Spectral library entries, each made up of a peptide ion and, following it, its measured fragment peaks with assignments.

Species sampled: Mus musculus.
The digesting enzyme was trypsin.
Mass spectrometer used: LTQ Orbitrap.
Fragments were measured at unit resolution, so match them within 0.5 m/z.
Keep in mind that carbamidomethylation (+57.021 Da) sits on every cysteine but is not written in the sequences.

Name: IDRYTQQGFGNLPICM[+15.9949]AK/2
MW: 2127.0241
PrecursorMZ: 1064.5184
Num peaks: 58
525.4 1
589.3 1
607.4 1
671.4 5
672.5 1
735.6 4 y(6)
736.7 1 y(6) M+1
777.6 1
784.7 2
848.4 2
865.8 1
868.7 1
882.5 2
900.6 2
905.6 5 b(7)
918.5 2
919.2 2
947.6 1
950.5 6 y(16)++
951.3 3
963.0 1
982.2 1
990.1 1
992.4 1
1002.5 1
1006.0 1
1011.7 2
1014.9 2
1019.5 3 y(9)
1024.4 10
1028.4 2
1032.3 9
1033.0 100
1034.4 2
1042.3 2
1043.2 2
1046.5 2
1047.5 3
1109.8 3 b(9)
1159.6 2
1165.7 1
1166.6 2
1223.5 3 y(11)
1224.9 1
1280.6 2 b(11)
1281.5 3
1365.9 3 a(12)
1366.8 2
1367.8 2
1370.0 1
1393.7 7 b(12)
1394.7 6 b(12) M+1
1395.9 1
1603.9 3 b(14)
1604.8 2 b(14) M+1
1605.9 1
1679.2 1
1763.9 2
Conf.: 0.99